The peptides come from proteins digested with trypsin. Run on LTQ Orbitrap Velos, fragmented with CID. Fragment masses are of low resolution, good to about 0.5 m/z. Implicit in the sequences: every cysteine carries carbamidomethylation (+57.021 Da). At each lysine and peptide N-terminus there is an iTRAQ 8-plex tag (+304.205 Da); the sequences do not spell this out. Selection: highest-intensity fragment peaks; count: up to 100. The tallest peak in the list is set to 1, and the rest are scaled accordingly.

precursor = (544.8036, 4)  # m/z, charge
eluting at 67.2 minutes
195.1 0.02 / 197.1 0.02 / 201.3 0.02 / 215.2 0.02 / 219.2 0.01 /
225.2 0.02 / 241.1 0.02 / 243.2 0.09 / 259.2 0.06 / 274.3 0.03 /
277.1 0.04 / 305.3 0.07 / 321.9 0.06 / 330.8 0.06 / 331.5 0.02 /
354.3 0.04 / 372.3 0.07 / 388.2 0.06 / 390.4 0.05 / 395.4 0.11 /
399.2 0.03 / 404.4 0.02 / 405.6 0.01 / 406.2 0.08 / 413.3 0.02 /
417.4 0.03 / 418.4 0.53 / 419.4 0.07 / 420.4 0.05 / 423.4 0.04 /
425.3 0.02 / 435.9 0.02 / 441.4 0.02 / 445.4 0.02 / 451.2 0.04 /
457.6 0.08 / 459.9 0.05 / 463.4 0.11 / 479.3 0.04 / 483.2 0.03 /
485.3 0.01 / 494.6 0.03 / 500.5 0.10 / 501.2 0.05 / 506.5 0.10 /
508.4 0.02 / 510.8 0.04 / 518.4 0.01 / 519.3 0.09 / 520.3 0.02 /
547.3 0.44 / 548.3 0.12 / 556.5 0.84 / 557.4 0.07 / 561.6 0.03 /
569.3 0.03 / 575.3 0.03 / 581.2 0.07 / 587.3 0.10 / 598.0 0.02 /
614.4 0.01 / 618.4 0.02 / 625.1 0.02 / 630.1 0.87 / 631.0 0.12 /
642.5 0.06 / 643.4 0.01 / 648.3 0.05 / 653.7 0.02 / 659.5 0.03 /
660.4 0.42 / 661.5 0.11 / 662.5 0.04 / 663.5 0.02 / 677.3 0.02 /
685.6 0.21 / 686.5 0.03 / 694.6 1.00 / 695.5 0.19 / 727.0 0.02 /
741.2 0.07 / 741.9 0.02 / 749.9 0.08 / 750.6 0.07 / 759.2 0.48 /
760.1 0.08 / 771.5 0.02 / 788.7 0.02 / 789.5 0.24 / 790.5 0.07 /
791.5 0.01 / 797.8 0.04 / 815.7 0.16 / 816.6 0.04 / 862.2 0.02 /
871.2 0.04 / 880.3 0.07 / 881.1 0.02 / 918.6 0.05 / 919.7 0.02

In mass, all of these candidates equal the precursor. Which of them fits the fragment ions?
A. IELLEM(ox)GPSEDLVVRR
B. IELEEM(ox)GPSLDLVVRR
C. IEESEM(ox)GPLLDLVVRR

Option: B; peptide: IELEEM(ox)GPSLDLVVRR.

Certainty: very strong
Explained peaks: 694.6 -> y12++ | 630.1 -> y11++ | 556.5 -> y10++ | 418.4 -> b1 | 759.2 -> y13++ | 547.3 -> b2 | 660.4 -> b3 | 789.5 -> b4 | 685.6 -> y12-H2O++ | 815.7 -> y14++ or b12-H2O++ | 548.3 -> b2 M+1 | 395.4 -> b4++ | 661.5 -> b3 M+1 | 463.4 -> y12+++ | 506.5 -> y13+++ | 587.3 -> y15+++ | 790.5 -> b4 M+1 | 419.4 -> b1 M+1 | 918.6 -> b5 | 390.4 -> a1 | 919.7 -> b5 M+1